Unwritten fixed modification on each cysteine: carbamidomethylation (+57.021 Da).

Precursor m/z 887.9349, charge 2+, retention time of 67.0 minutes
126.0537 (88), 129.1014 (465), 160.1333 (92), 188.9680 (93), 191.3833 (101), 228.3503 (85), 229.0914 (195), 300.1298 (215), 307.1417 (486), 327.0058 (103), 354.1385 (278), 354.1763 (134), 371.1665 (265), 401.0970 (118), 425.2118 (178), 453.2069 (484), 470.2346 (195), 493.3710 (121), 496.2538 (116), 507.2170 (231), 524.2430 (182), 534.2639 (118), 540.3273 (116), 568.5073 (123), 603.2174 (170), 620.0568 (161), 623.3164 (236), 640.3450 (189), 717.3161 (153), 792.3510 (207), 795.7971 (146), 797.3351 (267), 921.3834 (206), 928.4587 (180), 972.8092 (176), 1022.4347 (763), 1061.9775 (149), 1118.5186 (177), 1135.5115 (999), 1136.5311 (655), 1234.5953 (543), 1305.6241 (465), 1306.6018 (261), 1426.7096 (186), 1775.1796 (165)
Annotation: 307.1417 = y2 +KC | 534.2639 = y4 +NL | 792.3510 = y6 +EE | 921.3834 = y7 +E | 1022.4347 = y8 +T | 1135.5115 = y9 +I | 1234.5953 = y10 +V | 1305.6241 = y11 +A | 470.2346 = b5 | 640.3450 = b7 +AV | 1118.5186 = y9-NH3 | 453.2069 = b5-NH3 | 524.2430 = b6-NH3 | 623.3164 = b7-NH3 | 229.0914 = internal NN | 300.1298 = internal ANN | 371.1665 = internal ANNA
Leading candidate: VANNAAVITEEENLKC
Probability correct: 0.99
Elemental formula: C73H123N21O28S
Calculated monoisotopic mass: 1773.8567 Da
Precursor mass error: -0.8 ppm
Matched intensity: 54%
Source protein: TOR1AIP (MEDL_7376, A0A8S3Q991)
Protein positions: 332-347
Neutral mass: 1773.855 Da

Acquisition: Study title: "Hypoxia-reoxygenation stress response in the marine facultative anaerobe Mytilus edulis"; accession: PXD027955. Species sampled: Mytilus edulis. Recorded for this sample: material: digestive gland mitochondria; extract: phosphoprotein enrichment; treatment: normoxic control. Proteins were cut into peptides with trypsin. The data come from Q Exactive.